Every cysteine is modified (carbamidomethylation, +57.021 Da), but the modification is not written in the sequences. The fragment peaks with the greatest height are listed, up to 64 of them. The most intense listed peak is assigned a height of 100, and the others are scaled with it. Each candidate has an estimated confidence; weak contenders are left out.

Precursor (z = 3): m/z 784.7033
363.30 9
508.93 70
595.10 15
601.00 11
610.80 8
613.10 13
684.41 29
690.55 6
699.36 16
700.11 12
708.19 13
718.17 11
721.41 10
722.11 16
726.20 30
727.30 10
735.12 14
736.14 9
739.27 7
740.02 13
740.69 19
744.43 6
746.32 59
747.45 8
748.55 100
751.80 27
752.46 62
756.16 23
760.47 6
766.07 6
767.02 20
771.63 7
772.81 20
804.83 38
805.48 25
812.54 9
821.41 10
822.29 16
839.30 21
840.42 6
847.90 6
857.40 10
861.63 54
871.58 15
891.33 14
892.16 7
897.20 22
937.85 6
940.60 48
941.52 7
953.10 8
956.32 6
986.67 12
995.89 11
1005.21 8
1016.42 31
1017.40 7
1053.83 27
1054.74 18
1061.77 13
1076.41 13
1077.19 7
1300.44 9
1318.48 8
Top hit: ETLESALLKS[Phospho]PSPDNNNVSEK
Confidence: 80%
Lower-ranked matches: ETLESALLKSPS[Phospho]PDNNNVSEK [15%]
Assignments, taking the likeliest candidate: 363.30: y3 | 690.55: y6 | 1016.42: y9 | 508.93: y9++ | 601.00: y11++ | 684.41: y12++ | 748.55: y13++ | 804.83: y14++ | 861.63: y15++ | 940.60: y17++ | 1005.21: y18++ | 1061.77: y19++ | 744.43: b7 | 857.40: b8 | 699.36: y13-H3PO4++ | 739.27: y13-H2O++ | 756.16: y14-H3PO4++ | 812.54: y15-H3PO4++ | 847.90: y16-H3PO4++ | 956.32: y18-H3PO4++ | 726.20: b14-H3PO4++ | 766.07: b14-H2O++ | 986.67: b18-H2O++ | 708.19: y19+++ or b13-H2O++ | 897.20: y16++ or b17-H3PO4++ | 995.89: b18++ or y18-H2O++ | 752.46: p-H3PO4+++ | 1017.40: y9 isotope

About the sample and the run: Species: Arabidopsis thaliana. Sample details: material: guard cell protoplasts; extract: phosphopeptides (HAMMOC enrichment). Enzymatic digestion was performed using trypsin. Acquisition was done on LTQ Orbitrap. Low-resolution MS/MS; allow 0.5 m/z on fragment masses.